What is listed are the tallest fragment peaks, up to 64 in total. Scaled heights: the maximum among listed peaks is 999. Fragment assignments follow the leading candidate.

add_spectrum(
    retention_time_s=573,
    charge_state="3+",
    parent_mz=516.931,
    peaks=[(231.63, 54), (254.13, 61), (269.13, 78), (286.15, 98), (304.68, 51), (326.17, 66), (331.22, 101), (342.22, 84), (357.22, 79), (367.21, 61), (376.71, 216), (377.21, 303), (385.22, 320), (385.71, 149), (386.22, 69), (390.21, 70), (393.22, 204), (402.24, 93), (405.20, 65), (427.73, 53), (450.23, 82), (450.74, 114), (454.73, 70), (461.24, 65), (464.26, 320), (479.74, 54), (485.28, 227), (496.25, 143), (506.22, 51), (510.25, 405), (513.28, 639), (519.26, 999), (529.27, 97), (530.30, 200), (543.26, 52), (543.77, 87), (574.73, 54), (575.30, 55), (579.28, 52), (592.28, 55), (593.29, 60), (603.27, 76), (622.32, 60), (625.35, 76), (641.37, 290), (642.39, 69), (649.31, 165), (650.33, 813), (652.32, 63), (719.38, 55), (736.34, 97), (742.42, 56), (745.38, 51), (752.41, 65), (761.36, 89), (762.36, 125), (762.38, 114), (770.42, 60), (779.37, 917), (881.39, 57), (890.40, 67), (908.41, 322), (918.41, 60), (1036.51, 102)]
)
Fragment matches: y_3 +FAR 393.22, y_4 +A 464.26, y_6 +GE 650.33, y_7 +E 779.37, y_8 +E 908.41, y_9 +K 1036.51, b_2 +RE 286.15, b_3 +V 385.22, b_4 +Q 513.28, b_5 +K 641.37, b_6 +E 770.42, b_6++ 385.71, b_7++ +E 450.23, b_9++ +GE 543.26, b_11++ +AF 652.32, y_5-H2O 575.30, y_7-H2O 761.36, y_8-H2O 890.40, y_9-NH3++ 510.25, b_2-NH3 269.13, b_3-H2O 367.21, b_4-NH3 496.25, b_6-H2O 752.41, b_6-H2O++ 376.71, b_6-NH3++ 377.21, a_3 357.22, a_4 485.28, a_6 742.42
Proposed sequence: REVQKEEGEAFAR
How sure: 99%
Other possibilities: n/a
Modifications: none
Molecular formula: C65H105N21O23
Calculated monoisotopic mass: 1547.7692 Da
Backbone bonds with an ion: 9 of 12
Order taken from the database: R1-E2, G8-E9, A12-R13

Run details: Source species: Adineta vaga. The sample: material: whole animal soluble protein extract. Proteins were proteolysed with trypsin. Spectra from timsTOF Pro.